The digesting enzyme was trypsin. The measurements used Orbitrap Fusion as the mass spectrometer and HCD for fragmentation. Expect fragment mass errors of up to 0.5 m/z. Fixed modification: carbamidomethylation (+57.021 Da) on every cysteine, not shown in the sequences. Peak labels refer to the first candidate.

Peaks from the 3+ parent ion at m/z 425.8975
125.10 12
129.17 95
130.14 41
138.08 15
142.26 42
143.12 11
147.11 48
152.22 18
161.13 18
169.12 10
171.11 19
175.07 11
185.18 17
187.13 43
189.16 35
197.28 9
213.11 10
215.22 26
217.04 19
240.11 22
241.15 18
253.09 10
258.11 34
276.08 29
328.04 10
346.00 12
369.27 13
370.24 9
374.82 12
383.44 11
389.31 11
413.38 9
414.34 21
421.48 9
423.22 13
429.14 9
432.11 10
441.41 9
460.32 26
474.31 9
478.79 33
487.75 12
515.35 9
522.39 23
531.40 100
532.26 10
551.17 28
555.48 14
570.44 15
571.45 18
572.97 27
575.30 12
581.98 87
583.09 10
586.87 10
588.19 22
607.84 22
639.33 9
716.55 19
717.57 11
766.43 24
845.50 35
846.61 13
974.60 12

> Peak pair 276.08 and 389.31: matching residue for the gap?
The step is 113.23; leucine or isoleucine (L/I) has residue mass 113.08 and matches it.

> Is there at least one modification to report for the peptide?
No, none.

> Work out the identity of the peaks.
531.40 → y9++
129.17 → y1-H2O
581.98 → y10++
147.11 → y1
187.13 → a2
845.50 → y7
276.08 → y2
460.32 → y4
215.22 → b2
588.19 → y5
716.55 → y6
423.22 → y7++
846.61 → y7 isotope
487.75 → y8++
974.60 → y8
717.57 → y6 isotope
389.31 → y3

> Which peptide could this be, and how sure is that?
LTSEEKQALEK, probability 99%

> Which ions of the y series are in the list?
y1, y2, y3, y4, y5, y6, y7, y8, y9 and y10.

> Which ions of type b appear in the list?
b2.